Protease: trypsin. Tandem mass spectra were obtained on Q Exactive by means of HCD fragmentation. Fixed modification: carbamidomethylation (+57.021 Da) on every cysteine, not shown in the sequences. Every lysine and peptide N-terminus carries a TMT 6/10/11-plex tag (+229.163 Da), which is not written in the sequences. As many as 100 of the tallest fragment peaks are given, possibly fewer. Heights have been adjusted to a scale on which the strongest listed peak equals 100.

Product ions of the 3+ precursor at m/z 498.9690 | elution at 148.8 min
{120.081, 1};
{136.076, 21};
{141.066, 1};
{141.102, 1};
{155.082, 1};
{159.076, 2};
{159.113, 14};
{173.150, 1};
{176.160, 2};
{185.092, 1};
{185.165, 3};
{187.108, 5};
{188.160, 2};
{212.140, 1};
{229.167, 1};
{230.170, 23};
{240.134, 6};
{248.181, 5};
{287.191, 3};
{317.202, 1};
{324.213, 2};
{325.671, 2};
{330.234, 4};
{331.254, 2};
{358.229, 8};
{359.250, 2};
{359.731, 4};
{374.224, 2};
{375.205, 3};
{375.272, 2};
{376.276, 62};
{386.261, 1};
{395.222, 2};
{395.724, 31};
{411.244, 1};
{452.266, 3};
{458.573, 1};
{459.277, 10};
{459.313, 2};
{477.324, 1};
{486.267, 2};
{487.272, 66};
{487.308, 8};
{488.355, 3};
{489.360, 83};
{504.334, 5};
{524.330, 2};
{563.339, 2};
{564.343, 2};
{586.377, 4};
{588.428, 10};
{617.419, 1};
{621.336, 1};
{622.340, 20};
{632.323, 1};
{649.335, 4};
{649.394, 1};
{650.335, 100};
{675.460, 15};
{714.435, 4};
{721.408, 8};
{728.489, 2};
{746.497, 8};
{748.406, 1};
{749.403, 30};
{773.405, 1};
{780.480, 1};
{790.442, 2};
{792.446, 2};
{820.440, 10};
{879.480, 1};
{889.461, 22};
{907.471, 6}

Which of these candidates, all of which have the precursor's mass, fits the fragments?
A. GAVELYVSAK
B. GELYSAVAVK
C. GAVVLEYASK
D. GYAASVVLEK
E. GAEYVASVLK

Option: E; peptide: GAEYVASVLK. Matched b and y ions: 3 for A, 2 for B, 3 for C, 2 for D and 12 for E.

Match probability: 0.99
Labelled peaks:
y1+: 376.276
y2+: 489.360
y3+: 588.428
y4+: 675.460
y5+: 746.497
b1+: 287.191
b2+: 358.229
b3+: 487.272
b4+: 650.335
b5+: 749.403
b6+: 820.440
b7+: 907.471
y1-NH3+: 359.250
y5-H2O+: 728.489
b4-H2O+: 632.323
b7-H2O+: 889.461
a2+: 330.234
a3+: 459.277
a4+: 622.340
a5+: 721.408
a6+: 792.446
a7+: 879.480
int. AS-H2O: 141.066
int. AS: 159.076
int. SV-CO: 159.113
int. SV: 187.108
immonium Y: 136.076
cleaved tag: 230.170